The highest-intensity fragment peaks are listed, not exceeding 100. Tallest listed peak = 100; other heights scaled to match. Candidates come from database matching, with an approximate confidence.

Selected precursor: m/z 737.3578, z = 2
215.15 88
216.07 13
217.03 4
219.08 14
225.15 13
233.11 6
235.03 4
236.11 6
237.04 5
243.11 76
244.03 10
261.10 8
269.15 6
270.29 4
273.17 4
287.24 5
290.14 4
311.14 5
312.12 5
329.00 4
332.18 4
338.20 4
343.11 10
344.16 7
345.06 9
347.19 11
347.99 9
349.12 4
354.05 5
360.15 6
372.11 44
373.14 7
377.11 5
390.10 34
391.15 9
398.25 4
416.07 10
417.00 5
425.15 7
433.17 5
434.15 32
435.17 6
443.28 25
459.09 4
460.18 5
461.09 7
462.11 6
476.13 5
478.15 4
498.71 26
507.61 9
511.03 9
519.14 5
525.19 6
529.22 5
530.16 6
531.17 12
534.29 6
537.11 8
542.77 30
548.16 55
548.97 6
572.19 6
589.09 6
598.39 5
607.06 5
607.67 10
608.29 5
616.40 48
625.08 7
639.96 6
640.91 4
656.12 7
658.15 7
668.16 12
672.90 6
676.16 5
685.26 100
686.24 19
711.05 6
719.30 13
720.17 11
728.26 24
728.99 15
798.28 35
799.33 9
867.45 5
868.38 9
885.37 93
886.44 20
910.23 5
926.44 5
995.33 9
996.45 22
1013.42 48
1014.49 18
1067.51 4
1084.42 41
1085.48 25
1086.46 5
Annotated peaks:
  215.15 a2
  225.15 b2-18
  243.11 b2
  273.17 y2-17
  290.14 y2
  343.11 y6^2
  360.15 y3-17
  372.11 b3-18
  377.11 y3
  390.10 b3
  391.15 b3 M+1
  416.07 y4-18
  433.17 a4
  434.15 y4
  435.17 y4 M+1
  443.28 y8^2 or b4-18
  530.16 y5-18
  531.17 y5-17
  542.77 y10^2
  548.16 y5
  548.97 y5 M+1
  572.19 b5-17
  616.40 y11^2
  685.26 y6
  686.24 y6 M+1
  728.26 p-18^2
  798.28 y7
  799.33 y7 M+1
  867.45 y8-18
  868.38 y8-17
  885.37 y8
  886.44 y8 M+1
  926.44 b8
  996.45 y9-17
  1013.42 y9
  1014.49 y9 M+1
  1067.51 y10-17
  1084.42 y10
  1085.48 y10 M+1
ID: ELFAQSIHNGSDR [near certain]
Modifications: none; Formula: C62H96N20O22; Monoisotopic mass: 1472.7008 Da; Precursor error: +0.2 ppm; Explained intensity: 70%; Bond coverage: 10 of 12; Protein's organism: Bacillus subtilis; Neutral mass: 1472.701 Da; Residues the ladder does not order: E1-L2, D12-R13

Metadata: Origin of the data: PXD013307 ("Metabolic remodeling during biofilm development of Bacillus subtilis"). Sample origin: Bacillus subtilis subsp. subtilis NCIB 3610 = ATCC 6051 = DSM 10. Recorded for this sample: strain: NCIB 3610; material: pellicle biofilm cells; time: 32 h. The proteins had been digested by trypsin. The method of fragmentation was HCD. Fragments were measured at unit resolution, so match them within 0.5 m/z.